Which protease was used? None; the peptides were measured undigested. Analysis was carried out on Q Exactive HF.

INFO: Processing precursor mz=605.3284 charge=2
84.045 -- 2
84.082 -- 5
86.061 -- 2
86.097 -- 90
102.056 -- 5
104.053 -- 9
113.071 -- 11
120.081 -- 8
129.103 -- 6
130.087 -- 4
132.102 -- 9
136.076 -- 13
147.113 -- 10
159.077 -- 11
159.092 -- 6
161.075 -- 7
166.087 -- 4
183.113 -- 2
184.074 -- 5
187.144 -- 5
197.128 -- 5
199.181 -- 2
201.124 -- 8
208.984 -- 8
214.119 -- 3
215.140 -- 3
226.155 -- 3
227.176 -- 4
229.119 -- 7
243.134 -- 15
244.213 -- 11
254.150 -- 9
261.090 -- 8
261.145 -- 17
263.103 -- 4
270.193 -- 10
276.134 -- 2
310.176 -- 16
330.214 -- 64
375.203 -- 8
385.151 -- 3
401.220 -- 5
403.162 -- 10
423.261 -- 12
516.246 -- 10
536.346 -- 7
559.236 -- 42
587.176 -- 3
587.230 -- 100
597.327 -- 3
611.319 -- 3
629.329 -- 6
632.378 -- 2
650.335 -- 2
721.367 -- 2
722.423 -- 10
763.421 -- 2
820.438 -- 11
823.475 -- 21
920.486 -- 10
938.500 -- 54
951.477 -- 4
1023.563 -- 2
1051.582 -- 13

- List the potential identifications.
  GTIDTWLLYK
Probability correct: 0.99

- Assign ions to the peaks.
  m/z 84.082: imm(K-17)
m/z 86.097: imm(L/I)
m/z 129.103: y1-18
m/z 130.087: y1-17
m/z 136.076: imm(Y)
m/z 147.113: y1
m/z 159.077: b2
m/z 159.092: imm(W)
m/z 254.150: b3-18
m/z 310.176: y2
m/z 385.151: int. DTW-18
m/z 401.220: int. TWL
m/z 403.162: int. DTW
m/z 423.261: y3
m/z 516.246: int. IDTW
m/z 536.346: y4
m/z 722.423: y5
m/z 823.475: y6
m/z 920.486: y7-18
m/z 938.500: y7
m/z 1051.582: y8
Looks chimeric with: GMYGKIAVMEL (2+), giving y1 132.102, y2 261.145, b6 650.335, b7 721.367, b8 820.438, b9 951.477